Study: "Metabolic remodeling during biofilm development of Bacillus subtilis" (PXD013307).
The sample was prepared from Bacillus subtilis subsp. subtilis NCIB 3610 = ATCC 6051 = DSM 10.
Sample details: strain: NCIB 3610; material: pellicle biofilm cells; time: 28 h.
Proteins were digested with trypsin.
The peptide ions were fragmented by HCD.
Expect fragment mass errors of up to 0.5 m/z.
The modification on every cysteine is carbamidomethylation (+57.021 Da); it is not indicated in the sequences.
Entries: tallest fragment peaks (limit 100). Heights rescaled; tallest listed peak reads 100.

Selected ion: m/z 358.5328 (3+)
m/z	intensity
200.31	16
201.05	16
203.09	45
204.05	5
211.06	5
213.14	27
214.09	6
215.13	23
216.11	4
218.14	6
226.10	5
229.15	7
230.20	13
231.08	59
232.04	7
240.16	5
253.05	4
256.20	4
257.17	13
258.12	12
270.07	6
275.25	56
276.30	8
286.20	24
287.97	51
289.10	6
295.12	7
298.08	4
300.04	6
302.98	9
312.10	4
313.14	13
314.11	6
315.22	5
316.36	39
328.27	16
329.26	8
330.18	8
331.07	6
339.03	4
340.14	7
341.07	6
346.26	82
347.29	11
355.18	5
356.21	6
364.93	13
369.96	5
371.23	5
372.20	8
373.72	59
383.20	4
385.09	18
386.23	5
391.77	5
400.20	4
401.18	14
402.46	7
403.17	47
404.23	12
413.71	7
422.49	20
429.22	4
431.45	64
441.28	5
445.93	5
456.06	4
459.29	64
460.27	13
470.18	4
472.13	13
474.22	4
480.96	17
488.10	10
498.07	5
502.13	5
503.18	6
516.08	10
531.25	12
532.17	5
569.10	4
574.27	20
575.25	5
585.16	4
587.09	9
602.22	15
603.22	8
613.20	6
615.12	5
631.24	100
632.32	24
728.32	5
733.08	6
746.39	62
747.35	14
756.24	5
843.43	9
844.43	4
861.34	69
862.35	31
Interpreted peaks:
275.25,y2 +KK
346.26,y3 +A
459.29,y4 +I
230.20,y4++
574.27,y5 +D
631.24,y6 +G
316.36,y6++
746.39,y7 +D
373.72,y7++
861.34,y8 +D
431.45,y8++
480.96,y9++ +V
213.14,b2 +LV
728.32,b7
257.17,y2-H2O
287.97,y5++ or y8+++
328.27,b3 or y3-H2O
364.93,b7++ or y7-H2O++
460.27,y4 13C
575.25,y5 13C
632.32,y6 13C
747.35,y7 13C
862.35,y8 13C
Sequences that fit: {"LVDDGDIAKK": "99%"}
Modifications: none
Theoretical neutral mass: 1072.5764 Da
Mass error: +0.1 ppm
Backbone bonds with an ion: 8 of 9
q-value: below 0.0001
Source protein: Putative ABC transporter substrate-binding lipoprotein YvgL (yvgL, O32208)
Residues the ladder does not order: none